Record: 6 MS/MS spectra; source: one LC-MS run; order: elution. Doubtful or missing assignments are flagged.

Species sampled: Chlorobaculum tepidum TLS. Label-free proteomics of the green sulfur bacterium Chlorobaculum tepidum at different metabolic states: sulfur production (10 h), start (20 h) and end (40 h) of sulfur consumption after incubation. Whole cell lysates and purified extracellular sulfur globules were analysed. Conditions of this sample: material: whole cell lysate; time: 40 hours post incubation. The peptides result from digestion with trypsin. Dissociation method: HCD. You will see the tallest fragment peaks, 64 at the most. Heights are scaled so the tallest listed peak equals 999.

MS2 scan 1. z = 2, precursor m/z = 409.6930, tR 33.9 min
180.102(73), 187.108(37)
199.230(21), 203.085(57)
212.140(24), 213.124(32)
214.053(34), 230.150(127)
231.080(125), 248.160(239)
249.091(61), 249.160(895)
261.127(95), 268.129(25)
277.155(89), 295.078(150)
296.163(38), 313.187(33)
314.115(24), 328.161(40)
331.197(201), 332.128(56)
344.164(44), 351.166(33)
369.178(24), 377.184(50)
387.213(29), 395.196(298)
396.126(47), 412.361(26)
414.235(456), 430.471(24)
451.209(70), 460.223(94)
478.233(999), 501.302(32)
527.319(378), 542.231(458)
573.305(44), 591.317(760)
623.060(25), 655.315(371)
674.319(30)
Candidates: no confident match
Precursor neutral mass: 817.371 Da

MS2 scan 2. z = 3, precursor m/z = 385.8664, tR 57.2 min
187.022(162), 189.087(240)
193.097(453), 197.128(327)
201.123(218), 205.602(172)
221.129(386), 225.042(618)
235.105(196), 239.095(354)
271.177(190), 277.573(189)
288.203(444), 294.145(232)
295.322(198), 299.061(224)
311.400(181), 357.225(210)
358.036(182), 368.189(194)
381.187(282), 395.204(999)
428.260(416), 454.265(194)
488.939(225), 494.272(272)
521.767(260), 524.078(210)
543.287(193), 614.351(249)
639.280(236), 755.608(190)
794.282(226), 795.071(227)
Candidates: no confident match
Precursor neutral mass: 1154.577 Da

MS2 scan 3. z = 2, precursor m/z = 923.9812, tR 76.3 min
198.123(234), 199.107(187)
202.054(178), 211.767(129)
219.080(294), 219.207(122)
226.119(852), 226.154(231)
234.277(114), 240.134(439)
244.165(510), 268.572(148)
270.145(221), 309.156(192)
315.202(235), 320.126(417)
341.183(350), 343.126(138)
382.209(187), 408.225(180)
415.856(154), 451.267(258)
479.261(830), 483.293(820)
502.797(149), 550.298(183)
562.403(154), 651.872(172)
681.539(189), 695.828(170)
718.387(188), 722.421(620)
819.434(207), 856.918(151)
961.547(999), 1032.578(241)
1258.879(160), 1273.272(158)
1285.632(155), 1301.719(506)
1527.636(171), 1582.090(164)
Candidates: none found
Precursor neutral mass: 1845.948 Da
A peptide near this m/z would explain some peaks: AM(+15.99)TPQPTAAPAAPAAPAAPK, charge 2, m/z 923.48; its peaks: b(2)+ 219.080, y(2)+ 244.165, y(3)+ 315.202, b(3)+ 320.126, y(5)+ 483.293, y(8)+ 722.421, y(11)+ 961.547, y(12)+ 1032.578, y(15)+ 1301.719

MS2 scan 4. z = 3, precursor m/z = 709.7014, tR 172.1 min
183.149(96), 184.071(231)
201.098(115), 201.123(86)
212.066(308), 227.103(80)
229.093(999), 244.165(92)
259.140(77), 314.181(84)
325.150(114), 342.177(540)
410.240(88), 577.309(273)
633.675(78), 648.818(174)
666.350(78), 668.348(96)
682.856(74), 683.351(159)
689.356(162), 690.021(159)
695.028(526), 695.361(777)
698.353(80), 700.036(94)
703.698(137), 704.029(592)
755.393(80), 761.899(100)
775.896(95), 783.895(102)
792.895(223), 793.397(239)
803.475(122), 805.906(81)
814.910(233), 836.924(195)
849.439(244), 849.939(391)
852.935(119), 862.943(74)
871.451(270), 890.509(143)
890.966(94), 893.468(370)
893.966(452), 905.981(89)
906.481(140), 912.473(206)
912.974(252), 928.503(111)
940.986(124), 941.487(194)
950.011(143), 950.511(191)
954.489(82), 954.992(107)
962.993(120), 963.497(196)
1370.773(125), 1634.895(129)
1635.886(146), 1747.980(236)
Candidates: no peptide assigned
Precursor neutral mass: 2126.082 Da

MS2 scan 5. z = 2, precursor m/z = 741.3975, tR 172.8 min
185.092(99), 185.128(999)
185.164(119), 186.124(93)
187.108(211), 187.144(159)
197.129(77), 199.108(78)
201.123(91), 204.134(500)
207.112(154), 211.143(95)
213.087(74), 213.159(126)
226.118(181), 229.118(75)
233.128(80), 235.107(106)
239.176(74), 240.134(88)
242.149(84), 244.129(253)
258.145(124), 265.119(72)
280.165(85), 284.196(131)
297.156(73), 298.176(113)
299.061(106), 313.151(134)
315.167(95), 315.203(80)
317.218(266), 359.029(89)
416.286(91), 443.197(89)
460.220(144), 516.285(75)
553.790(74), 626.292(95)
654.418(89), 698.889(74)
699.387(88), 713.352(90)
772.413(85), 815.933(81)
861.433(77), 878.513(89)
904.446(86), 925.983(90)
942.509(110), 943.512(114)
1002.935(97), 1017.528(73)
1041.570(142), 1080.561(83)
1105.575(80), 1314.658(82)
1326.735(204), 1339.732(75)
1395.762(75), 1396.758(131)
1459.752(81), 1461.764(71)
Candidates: unidentified
Precursor neutral mass: 1480.780 Da
A peptide near this m/z would explain some peaks: IAVSGVSFGPSLYHM(+15.99)LEVLGK, charge 3, m/z 740.73; its peaks: b(2)+ 185.128, y(2)+ 204.134, b(3)+ 284.196, y(3)+ 317.218, y(4)+ 416.286, y(8)+ 942.509, y(9)+ 1105.575, y(13)+ 1459.752

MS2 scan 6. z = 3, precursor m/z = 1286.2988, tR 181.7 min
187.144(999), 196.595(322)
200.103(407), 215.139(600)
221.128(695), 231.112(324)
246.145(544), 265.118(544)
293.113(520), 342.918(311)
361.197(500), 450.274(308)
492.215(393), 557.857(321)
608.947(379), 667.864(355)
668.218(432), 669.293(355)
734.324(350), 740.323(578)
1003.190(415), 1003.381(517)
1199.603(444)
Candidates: no confident match
Precursor neutral mass: 3855.875 Da